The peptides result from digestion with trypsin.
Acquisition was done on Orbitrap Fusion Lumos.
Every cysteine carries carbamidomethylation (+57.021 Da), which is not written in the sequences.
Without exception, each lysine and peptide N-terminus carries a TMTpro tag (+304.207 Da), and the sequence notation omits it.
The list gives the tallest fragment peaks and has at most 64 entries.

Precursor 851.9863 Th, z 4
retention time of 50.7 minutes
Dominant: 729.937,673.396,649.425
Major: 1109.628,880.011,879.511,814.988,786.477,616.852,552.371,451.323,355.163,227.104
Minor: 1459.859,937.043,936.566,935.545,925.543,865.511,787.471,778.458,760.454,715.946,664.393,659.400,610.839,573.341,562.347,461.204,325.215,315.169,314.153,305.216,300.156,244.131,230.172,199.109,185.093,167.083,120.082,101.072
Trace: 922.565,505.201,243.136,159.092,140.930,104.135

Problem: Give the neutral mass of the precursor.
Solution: 3403.916 Da; that is (m/z − 1.00728) times 4.

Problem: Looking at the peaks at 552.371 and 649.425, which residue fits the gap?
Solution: gap=97.054; residue=proline (P); residue mass=97.053

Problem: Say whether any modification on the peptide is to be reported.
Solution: Modifications to report: none.

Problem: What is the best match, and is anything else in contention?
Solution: KYMNSLLIGELAPEQPSFEPTK - very strong, 99%

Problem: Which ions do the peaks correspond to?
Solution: {"101.072": "imm(Q)", "120.082": "imm(F)", "167.083": "internal-PS-18", "185.093": "internal-PS", "199.109": "internal-PT", "227.104": "internal-PE", "243.136": "internal-EL", "300.156": "internal-IGE", "305.216": "cleaved tag", "315.169": "internal-NSL", "325.215": "y3^2", "355.163": "internal-PEQ", "451.323": "y1", "461.204": "internal-PSFE", "552.371": "y2", "573.341": "b4^2", "610.839": "y8-17^2", "616.852": "b5^2", "649.425": "y3", "664.393": "b6-18^2", "673.396": "b6^2", "729.937": "b7^2", "760.454": "y4-18", "778.458": "y4", "786.477": "b8^2", "814.988": "b9^2", "879.511": "b10^2", "880.011": "b10^2 iso1", "925.543": "y5", "1109.628": "y7"}